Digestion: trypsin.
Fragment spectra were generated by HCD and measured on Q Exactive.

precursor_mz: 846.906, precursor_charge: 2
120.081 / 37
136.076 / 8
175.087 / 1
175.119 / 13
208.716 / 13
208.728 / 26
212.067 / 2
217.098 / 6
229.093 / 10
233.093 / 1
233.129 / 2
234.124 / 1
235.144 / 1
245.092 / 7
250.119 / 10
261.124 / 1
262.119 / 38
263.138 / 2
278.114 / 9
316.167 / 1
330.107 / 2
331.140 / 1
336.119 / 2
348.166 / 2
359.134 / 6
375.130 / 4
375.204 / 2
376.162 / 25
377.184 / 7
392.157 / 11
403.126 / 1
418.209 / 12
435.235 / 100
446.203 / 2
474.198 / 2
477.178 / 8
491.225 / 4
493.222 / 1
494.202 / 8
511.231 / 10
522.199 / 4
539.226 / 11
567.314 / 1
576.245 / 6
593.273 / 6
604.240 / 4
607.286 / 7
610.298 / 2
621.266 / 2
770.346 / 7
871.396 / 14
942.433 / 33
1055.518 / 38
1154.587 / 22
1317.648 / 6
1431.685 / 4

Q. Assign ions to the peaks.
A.
120.081: immonium F
136.076: immonium Y
175.119: y1
229.093: int(NN)
233.129: int(PY-CO)
234.124: a2
235.144: int(YV-CO)
245.092: b2-NH3
250.119: int(NY-CO)
261.124: int(PY)
262.119: b2
263.138: int(YV)
278.114: int(NY)
336.119: int(YGD)
348.166: a3
359.134: b3-NH3
376.162: b3
377.184: int(NYV)
392.157: int(NNY)
418.209: y3-NH3
435.235: y3
491.225: int(NNYV)
511.231: a4
522.199: b4-NH3
539.226: b4
607.286: y5
621.266: b5-NH3
770.346: y6
871.396: y7
942.433: y8
1055.518: y9
1154.587: y10
1317.648: y11
1431.685: y12

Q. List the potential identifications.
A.
1) FNNYVIATYGDPYR (secure)

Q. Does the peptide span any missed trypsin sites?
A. Count: 0.

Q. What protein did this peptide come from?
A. VWFA domain-containing protein (A0A1I8J3N9), residues 22 to 35; the same sequence is also encoded elsewhere (other genes: 6).

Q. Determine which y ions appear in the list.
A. y1, y3, y5, y6, y7, y8, y9, y10, y11 and y12.